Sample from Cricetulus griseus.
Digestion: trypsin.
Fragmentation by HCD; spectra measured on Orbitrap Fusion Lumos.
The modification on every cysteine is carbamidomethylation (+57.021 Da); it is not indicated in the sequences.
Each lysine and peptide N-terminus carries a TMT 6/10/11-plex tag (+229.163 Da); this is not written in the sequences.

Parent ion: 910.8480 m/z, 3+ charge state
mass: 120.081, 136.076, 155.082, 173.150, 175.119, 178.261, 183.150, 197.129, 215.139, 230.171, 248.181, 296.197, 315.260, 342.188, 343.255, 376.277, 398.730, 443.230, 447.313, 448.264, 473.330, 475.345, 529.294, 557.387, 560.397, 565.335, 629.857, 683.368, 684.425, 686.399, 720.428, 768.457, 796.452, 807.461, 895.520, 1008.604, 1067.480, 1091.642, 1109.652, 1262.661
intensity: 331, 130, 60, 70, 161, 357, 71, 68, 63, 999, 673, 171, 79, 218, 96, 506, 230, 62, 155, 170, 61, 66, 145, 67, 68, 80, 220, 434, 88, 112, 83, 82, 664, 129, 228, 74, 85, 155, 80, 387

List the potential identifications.
- ANNPGIVLTFVLPTEQSCLAK: confident, 99%

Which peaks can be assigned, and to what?
intact tag (230.171), b6 (796.452), y1 (376.277), b5 (683.368), y9 (1262.661), imm F (120.081), b7 (895.520), y2 (447.313), b9-H2O (1091.642), b3 (529.294), y5 (807.461), y4 (720.428), a6 (768.457), b9 (1109.652), b8 (1008.604), y3 (560.397), LT-H2O internal (197.129), LT internal (215.139), PG internal (155.082)

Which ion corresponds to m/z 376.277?
The peak at m/z 376.277 is y1: the last residue (K), charge 1+.

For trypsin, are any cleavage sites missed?
There are none.

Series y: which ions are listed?
y1, y2, y3, y4, y5 and y9.

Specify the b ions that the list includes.
b3, b5, b6, b7, b8 and b9.